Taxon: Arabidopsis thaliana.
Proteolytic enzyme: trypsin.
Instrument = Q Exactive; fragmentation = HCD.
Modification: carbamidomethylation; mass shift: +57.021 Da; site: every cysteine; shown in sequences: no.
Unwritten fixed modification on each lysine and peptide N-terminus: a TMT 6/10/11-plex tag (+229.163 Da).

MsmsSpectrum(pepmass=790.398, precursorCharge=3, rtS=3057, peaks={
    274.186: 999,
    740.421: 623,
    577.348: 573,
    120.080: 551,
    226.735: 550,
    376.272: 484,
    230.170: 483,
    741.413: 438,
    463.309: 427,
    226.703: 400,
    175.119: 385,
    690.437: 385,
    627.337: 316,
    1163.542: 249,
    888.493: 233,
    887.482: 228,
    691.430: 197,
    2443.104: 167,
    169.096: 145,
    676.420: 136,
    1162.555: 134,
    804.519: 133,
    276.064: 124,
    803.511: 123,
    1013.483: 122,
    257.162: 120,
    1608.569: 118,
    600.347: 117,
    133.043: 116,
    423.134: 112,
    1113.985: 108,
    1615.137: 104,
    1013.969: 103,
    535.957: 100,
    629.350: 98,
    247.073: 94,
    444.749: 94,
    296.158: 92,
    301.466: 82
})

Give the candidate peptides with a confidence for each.
FSYIFCDMDGTLLNSK
P(correct): 99%

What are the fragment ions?
120.080 → imm(F)
133.043 → imm(C(cam))
230.170 → tag ion
376.272 → y(1)
423.134 → FCD internal
463.309 → y(2)
577.348 → y(3)
627.337 → b(3)
690.437 → y(4)
691.430 → y(4) M+1
740.421 → b(4)
741.413 → b(4) M+1
803.511 → y(5)
887.482 → b(5)
888.493 → b(5) M+1
1162.555 → b(7)

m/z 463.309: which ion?
The peak at m/z 463.309 is assigned to y(2), which represents the last 2 residues (SK), charge 1+.

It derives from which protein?
Endoribonuclease YBEY, chloroplastic (YBEY, Q8L5Z4), residues 312 to 327 (other genes whose proteins hold it: 3).